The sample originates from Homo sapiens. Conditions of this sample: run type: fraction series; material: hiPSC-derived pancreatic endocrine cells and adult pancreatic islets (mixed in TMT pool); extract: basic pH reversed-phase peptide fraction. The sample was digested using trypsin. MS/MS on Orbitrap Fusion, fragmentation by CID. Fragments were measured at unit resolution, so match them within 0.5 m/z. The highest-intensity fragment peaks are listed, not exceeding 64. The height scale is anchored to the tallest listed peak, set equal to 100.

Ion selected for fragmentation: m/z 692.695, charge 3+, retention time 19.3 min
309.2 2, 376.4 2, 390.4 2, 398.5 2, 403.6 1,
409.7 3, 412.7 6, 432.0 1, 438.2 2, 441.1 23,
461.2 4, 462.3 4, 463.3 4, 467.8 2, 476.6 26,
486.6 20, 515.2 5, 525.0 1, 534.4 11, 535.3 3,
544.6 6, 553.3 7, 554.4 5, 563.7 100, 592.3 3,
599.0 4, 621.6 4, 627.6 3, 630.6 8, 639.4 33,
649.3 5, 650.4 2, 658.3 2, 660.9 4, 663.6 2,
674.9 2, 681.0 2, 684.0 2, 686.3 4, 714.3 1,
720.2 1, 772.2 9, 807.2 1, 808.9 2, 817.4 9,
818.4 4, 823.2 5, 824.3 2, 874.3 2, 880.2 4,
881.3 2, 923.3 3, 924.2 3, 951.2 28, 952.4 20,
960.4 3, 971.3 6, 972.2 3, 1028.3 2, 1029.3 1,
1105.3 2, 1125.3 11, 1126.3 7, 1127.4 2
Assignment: [TMT6plex]-C[Carbamidomethyl]APQHGAPGPGPADASK[TMT6plex] - 0.99
PTMs: a TMT 6/10/11-plex tag on the N-terminus, carbamidomethylation on C1 and a TMT 6/10/11-plex tag on K17 | Monoisotopic mass: 2075.0624 Da | Cleavages seen: 11 of 16 | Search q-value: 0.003 | Protein's organism: Homo sapiens | Precursor neutral mass: 2075.063 Da | Order taken from the database: C1-A2, P3-Q4, P12-A13, A15-K17
Annotation: 441.1 b6^2 | 461.2 b2 | 476.6 b7^2 | 486.6 y8^2 | 534.4 y3 | 535.3 y3 M+1 | 553.3 b9^2 | 563.7 y10^2 | 630.6 b11^2 | 649.3 y4 | 650.4 y4 M+1 | 686.3 b4 | 772.2 b14^2 | 817.4 y6 | 818.4 y6 M+1 | 823.2 b5 | 824.3 b5 M+1 | 874.3 y7 | 880.2 b6 | 881.3 b6 M+1 | 951.2 b7 | 952.4 b7 M+1 | 971.3 y8 | 972.2 y8 M+1 | 1028.3 y9 | 1029.3 y9 M+1 | 1125.3 y10 | 1126.3 y10 M+1